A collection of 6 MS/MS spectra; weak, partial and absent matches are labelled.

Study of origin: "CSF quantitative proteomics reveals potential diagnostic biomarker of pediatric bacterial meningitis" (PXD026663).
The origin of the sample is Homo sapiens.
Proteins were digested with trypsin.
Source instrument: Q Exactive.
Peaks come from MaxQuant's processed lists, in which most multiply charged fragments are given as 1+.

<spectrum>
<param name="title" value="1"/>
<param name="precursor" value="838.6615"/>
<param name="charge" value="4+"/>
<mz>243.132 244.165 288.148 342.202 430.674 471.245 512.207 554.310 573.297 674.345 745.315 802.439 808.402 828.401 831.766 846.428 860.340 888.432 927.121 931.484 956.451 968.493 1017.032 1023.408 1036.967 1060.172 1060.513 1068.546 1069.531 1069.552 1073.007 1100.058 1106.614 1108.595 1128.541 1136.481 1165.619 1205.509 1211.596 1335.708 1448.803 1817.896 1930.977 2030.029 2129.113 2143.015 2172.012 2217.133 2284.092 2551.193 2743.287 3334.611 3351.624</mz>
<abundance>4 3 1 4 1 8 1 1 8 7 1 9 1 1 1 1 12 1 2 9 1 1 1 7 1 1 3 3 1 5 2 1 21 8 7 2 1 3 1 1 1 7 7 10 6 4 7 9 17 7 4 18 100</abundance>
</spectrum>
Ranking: no peptide assigned

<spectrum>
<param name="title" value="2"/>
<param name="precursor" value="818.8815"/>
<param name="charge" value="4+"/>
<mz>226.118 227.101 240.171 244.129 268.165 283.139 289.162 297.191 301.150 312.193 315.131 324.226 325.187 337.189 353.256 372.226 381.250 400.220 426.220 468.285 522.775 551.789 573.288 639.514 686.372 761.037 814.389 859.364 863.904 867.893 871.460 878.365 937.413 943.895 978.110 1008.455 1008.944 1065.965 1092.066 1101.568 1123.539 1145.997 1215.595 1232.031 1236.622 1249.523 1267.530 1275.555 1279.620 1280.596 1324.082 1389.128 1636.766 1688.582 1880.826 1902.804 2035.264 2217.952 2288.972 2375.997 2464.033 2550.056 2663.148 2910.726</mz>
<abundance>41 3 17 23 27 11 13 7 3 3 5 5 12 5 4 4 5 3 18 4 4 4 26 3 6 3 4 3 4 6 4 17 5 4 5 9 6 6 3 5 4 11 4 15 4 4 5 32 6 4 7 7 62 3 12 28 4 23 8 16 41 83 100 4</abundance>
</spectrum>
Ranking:
  GVSVGPILSSSASDIFC(cam)DNENGPNFLFHNR and a sodium ion in place of a proton (+21.982 Da), position not fixed by the fragments 90%
Protein: Cartilage acidic protein 1 (CRTAC1, Q9NQ79)
Fragment matches: 2663.15 = y23, 2550.06 = y22, 226.12 = b3-H2O, 1275.56 = y22++, 1902.80 = y15, 268.17 = int GPI, 573.29 = y4, 244.13 = b3, 2217.95 = y18, 426.22 = y3, 878.37 = y14++, 2376.00 = y20, 1232.03 = y21++, 289.16 = y2, 325.19 = b4-H2O, 1008.46 = y16++, 2288.97 = y19, 686.37 = y5, 1065.97 = y17++, 381.25 = int GPIL, 324.23 = int PIL, 1101.57 = y9, 814.39 = p-H2O++++, 522.78 = y8++, 1215.60 = y10, 372.23 = a5, 400.22 = b5

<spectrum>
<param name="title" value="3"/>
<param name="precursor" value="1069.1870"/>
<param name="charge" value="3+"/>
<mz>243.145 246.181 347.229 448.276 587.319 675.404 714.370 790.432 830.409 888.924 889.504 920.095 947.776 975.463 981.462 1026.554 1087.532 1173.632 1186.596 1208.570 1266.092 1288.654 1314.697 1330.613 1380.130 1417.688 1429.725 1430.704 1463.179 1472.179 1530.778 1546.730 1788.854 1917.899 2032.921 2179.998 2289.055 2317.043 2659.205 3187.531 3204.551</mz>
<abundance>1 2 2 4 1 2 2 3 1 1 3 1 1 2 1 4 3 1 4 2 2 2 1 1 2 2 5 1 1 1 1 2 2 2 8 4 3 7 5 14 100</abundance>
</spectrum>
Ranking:
  (cam)-GKWERPFEVKDTEEEDFHVDQVTTVK 75%
  another sequence or form 25%
Fragment matches: 2032.92 = b16, 2317.04 = b18, 2659.21 = b21, 1429.73 = b11, 2180.00 = b17, 1026.55 = y9, 448.28 = y4, 1186.60 = b9, 790.43 = y7, 889.50 = y8, 1087.53 = b8, 2289.06 = a18, 1788.85 = b14, 347.23 = y3, 675.40 = y6, 1266.09 = b20++, 1208.57 = b19++, 1417.69 = y12, 246.18 = y2, 1546.73 = y13, 714.37 = b5, 1917.90 = b15, 1288.65 = y11, 1173.63 = y10, 1472.18 = b24-NH3++, 1314.70 = b10, 830.41 = b13++, 587.32 = y10++, 243.15 = b2, 1530.78 = b12, 888.92 = y15++

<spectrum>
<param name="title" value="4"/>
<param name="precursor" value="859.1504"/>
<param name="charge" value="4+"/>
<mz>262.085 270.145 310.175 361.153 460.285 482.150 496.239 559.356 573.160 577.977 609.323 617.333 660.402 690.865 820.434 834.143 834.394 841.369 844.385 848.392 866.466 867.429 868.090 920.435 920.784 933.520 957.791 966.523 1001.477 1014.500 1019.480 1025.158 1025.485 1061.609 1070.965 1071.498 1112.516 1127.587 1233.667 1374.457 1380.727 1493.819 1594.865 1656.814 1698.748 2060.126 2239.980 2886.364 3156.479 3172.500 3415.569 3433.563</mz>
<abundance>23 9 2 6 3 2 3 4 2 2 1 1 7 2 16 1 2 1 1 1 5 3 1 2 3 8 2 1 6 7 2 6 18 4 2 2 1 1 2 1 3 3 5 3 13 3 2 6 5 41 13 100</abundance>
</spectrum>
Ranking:
  TC(cam)VADESAENC(cam)DKSLHTLFGDKLC(cam)TVATLR and a sodium ion in place of a proton (+21.982 Da), position not fixed by the fragments 90%
Protein: Albumin (ALB, P02768)
Fragment matches: 3433.56 = p, 3172.50 = y28, 262.09 = b2, 1025.49 = y27+++ 13C, 820.43 = y7, 933.52 = y8, 660.40 = y6, 1025.16 = y27+++, 1001.48 = y26+++, 361.15 = b3, 1594.87 = y14, 866.47 = y15++, 1061.61 = y9, 559.36 = y5, 2060.13 = y18, 1493.82 = y13, 1380.73 = y12, 460.29 = y4, 1233.67 = y11, 690.87 = y12++, 577.98 = y15+++, 966.52 = y17++, 1374.46 = b12, 617.33 = y11++

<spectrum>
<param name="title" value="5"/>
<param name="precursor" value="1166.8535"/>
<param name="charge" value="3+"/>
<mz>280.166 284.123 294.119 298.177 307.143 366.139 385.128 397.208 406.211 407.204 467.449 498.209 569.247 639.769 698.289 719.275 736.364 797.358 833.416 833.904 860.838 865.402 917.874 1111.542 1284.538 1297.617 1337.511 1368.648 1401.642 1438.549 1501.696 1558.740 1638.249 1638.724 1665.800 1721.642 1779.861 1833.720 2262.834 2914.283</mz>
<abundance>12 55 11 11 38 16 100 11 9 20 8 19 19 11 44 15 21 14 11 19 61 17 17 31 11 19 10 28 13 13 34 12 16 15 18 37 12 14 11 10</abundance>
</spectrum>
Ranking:
  SHC(cam)IAEVENDEMPADLPSLAADFVESKDVC(cam)K, carrying a sodium ion in place of a proton (+21.982 Da) at an undetermined site 90%
Protein: Albumin (ALB, P02768)
Fragment matches: 385.13 = b3, 860.84 = b15++, 284.12 = int PAD, 698.29 = b6, 307.14 = y2, 1111.54 = y9, 1368.65 = y12, 736.36 = y6, 1297.62 = y11, 498.21 = b4, 569.25 = b5, 1665.80 = y15, 865.40 = y7, 719.28 = b12++, 1833.72 = b16, 797.36 = b7, 280.17 = int LPS-H2O, 298.18 = int LPS, 397.21 = int PADL, 833.42 = y15++, 406.21 = y3

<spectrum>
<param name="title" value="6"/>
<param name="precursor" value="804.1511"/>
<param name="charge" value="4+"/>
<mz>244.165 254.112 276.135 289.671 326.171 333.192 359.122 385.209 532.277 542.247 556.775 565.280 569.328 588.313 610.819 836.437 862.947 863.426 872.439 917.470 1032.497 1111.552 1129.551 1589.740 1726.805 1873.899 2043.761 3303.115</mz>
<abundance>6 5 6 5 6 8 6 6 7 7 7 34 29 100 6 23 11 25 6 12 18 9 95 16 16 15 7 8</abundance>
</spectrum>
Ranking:
  (cam)-KKEVYMPSSIFQDDFVIPDISEPGTWK 20%
  KK(cam)EVYMPSSIFQDDFVIPDISEPGTWK 5%
  K(cam)KEVYMPSSIFQDDFVIPDISEPGTWK 5%
  another sequence or form 70%
The peaks do not settle the modification site.
Fragment matches (first sequence): 588.31 = y5, 1129.55 = y10, 565.28 = y10++, 836.44 = b6, 1032.50 = y9, 917.47 = y8, 333.19 = y2, 542.25 = int PDISE, 532.28 = int PSSIF, 610.82 = b10++, 359.12 = int QDD, 385.21 = int PSSI, 276.14 = int FQ, 326.17 = int IPD